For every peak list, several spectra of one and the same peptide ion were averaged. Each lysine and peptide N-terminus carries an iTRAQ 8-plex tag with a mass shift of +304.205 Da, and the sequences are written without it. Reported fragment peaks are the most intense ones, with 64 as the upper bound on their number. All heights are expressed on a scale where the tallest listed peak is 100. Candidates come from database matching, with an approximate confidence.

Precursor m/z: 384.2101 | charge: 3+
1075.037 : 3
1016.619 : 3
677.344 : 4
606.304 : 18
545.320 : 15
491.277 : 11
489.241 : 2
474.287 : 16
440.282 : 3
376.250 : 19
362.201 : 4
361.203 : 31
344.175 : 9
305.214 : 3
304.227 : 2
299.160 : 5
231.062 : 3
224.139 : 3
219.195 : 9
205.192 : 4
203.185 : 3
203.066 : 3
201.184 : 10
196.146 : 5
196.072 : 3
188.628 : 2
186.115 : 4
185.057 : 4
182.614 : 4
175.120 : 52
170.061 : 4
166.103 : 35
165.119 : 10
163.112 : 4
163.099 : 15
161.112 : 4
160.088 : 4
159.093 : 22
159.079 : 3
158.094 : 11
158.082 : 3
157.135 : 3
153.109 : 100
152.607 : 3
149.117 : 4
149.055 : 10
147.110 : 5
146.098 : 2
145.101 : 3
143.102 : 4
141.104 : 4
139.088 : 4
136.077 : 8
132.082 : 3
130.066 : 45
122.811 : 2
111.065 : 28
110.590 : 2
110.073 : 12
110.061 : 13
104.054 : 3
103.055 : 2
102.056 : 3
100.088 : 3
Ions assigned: 175.120 = y1; 361.203 = y2; 474.287 = y3; 545.320 = y4; 376.250 = b1; 491.277 = b2; 606.304 = b3; 677.344 = b4; 158.094 = y1-NH3; 344.175 = y2-NH3; 159.093 = imm. W; 305.214 = whole tag; 362.201 = y2 M+1
Best match: ADDALWR, 99%
Modified residues: only the fixed ones | Monoisotopic mass: 1149.6085 Da | Matched intensity: 34% | Protein's organism: Escherichia coli

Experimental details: Taxon: Escherichia coli. Acquired with HCD fragmentation.